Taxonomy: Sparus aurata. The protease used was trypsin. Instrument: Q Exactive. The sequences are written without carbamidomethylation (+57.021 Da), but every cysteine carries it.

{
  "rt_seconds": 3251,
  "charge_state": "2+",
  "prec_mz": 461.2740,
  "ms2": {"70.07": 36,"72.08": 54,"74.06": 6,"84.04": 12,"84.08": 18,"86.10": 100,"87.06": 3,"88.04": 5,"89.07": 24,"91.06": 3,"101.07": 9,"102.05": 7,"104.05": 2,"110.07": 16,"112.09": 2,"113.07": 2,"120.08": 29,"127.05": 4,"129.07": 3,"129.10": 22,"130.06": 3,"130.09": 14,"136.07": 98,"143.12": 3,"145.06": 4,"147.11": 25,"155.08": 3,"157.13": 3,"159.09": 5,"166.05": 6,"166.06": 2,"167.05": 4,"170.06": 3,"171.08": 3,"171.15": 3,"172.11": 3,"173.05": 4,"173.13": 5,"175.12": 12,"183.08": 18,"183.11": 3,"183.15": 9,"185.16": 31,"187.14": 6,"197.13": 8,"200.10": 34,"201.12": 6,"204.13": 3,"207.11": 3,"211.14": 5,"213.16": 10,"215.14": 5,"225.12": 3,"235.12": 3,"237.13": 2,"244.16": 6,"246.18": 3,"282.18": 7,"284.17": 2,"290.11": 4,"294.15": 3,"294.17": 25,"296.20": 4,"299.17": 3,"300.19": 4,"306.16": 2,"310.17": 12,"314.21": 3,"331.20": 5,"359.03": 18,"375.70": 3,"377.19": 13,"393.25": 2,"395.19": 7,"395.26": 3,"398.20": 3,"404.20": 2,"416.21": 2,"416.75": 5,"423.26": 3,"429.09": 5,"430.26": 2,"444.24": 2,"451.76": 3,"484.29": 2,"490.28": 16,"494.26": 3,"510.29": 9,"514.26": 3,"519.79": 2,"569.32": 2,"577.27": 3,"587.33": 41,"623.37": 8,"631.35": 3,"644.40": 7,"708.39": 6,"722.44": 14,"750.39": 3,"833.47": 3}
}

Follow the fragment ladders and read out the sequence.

The precursor, m/z 461.2740 with charge state 2+, has neutral mass 920.533 Da.

Starting from water plus a proton (19.018), the y series reads from the C-terminus:
y1 147.11: +128.09 = K
y2 310.17: +163.06 = Y
y3 423.26: +113.09 = L/I
y4 510.29: +87.03 = S
y5 623.37: +113.08 = L/I
y6 722.44: +99.07 = V
Gap from the last y ion to MH+: 199.10 = possibly A + Q

For the b series, read from the N-terminus and start from a proton (1.007):
b2 200.10: +199.09 = possibly A + Q
b3 299.17: +99.07 = V

Putting the steps together: [199.09]VLSLYK. This is not a full sequence. L = Leu or Ile.

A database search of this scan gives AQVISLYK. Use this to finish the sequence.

AQ weighs 199.096, for the gap of 199.09.
Its calculated mass is 920.533 Da, and the precursor gives 920.533.

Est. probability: 99%
Labelled peaks: 86.10 [imm. L/I], 136.07 [imm. Y], 72.08 [imm. V], 200.10 [b2], 185.16 [internal VI-CO], 147.11 [y1], 129.10 [y1-H2O], 84.08 [imm. K-NH3], 183.08 [b2-NH3], 130.09 [y1-NH3], 722.44 [y6], 84.04 [imm. Q-NH3], 310.17 [y2], 213.16 [internal VI], 101.07 [imm. Q], 510.29 [y4], 623.37 [y5], 282.18 [internal VIS-H2O], 201.12 [internal IS], 173.13 [internal IS-CO], 416.75 [y7-H2O^2+], 300.19 [internal VIS], 296.20 [internal ISL-H2O], 833.47 [y7-NH3], 314.21 [internal ISL], 183.11 [internal IS-H2O], 299.17 [b3], 423.26 [y3], 172.11 [a2]
Looks chimeric with: GDYPLAMR, charge 2, m/z 461.73; its peaks: 173.05 [b2], 175.12 [y1], 306.16 [y2], 377.19 [y3], 490.28 [y4], 587.33 [y5], 750.39 [y6]